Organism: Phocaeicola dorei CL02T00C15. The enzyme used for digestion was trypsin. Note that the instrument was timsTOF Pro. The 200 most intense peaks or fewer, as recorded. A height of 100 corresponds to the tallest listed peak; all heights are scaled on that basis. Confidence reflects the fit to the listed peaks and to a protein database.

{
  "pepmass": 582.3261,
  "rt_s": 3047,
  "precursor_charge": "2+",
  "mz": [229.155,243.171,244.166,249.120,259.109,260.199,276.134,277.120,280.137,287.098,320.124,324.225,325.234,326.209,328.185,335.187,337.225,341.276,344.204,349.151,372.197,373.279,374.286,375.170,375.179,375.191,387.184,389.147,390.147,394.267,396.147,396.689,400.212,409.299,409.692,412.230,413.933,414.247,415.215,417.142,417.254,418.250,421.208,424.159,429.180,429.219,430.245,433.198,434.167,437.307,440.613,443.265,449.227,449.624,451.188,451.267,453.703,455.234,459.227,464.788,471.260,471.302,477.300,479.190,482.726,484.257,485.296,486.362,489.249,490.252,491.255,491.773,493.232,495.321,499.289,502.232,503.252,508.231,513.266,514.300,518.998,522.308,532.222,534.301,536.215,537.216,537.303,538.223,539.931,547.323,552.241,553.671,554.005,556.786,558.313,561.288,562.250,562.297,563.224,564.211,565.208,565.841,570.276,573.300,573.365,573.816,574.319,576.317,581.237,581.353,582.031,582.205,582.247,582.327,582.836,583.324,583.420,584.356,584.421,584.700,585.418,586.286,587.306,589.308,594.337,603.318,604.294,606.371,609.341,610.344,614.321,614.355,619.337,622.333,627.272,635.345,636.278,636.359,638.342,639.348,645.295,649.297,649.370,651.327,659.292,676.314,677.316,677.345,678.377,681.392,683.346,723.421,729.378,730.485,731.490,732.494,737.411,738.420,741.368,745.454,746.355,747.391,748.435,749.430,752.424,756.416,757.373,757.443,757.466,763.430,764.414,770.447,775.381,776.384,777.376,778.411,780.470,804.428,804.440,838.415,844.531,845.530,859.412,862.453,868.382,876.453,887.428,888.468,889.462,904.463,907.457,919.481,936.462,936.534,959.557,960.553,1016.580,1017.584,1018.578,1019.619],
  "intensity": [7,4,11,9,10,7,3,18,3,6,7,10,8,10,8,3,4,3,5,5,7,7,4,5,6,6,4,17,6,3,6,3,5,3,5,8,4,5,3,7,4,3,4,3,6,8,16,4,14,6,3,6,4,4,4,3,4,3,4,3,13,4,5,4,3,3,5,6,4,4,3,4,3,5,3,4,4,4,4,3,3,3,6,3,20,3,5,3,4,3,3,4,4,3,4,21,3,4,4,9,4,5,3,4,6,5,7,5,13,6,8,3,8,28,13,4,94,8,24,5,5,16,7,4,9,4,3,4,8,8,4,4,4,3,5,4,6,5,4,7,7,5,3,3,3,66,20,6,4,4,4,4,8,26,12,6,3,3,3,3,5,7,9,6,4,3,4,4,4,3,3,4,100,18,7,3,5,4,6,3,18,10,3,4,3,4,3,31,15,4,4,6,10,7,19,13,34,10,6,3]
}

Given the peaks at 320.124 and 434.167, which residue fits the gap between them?
The step is 114.043; asparagine (N) has residue mass 114.043 and matches it.

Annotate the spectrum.
ion	m/z
y2-NH3	243.171
y2	260.199
b3	320.124
y3	373.279
b4-NH3	417.142
b4	434.167
y4	486.362
b5-H2O	563.224
b5-NH3	564.211
prec-NH3 2+	573.816
prec 2+	582.327
y6	730.485
y6 isotope	731.490
y6 2nd isotope	732.494
y7	844.531
y7 isotope	845.530
b8-NH3	887.428
b8	904.463
y8	959.557
y8 isotope	960.553
y9	1016.580
y9 isotope	1017.584

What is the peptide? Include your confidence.
FGDNFPLLIK, secure
Probable co-eluting peptide: EFIVDMWPK, charge 2, m/z 582.79; its peaks: y2 244.166, b2 277.120, y3 430.245, y4 561.288, b5 604.294, y5 676.314, y6 775.381, y7 888.468